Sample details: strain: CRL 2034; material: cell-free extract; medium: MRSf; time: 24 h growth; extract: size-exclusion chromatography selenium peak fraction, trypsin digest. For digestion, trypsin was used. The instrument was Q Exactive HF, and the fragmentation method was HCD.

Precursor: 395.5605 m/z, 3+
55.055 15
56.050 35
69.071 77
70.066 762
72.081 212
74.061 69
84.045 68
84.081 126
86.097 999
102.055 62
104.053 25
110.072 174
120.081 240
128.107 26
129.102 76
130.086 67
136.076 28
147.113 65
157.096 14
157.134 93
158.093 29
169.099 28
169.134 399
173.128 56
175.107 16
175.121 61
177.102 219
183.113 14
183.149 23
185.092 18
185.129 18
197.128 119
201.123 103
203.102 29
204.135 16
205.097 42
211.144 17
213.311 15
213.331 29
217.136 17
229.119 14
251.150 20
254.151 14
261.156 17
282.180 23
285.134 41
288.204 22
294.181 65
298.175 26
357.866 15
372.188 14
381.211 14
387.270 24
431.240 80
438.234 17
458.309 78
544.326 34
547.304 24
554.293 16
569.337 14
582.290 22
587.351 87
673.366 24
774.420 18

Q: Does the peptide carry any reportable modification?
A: No.

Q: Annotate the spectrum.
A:
* 147.113 = y1
* 74.061 = y1++
* 294.181 = y2
* 431.240 = y3
* 544.326 = y4
* 673.366 = y5
* 774.420 = y6
* 438.234 = y7++
* 357.866 = y9+++
* 211.144 = b2
* 129.102 = y1-H2O
* 130.086 = y1-NH3
* 183.149 = a2
* 169.134 = int PV-CO
* 173.128 = int VT-CO
* 175.107 = int TT-CO
* 183.113 = int VT-H2O
* 185.092 = int TT-H2O
* 197.128 = int PV
* 201.123 = int VT
* 203.102 = int TT
* 251.150 = int LH
* 285.134 = int HF
* 298.175 = int PVT
* 70.066 = P immonium
* 72.081 = V immonium
* 84.045 = E-H2O immonium
* 84.081 = K-NH3 immonium
* 86.097 = L/I immonium
* 102.055 = E immonium
* 110.072 = H immonium
* 120.081 = F immonium

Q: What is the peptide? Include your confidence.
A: IPVTTELHFK, probability 99%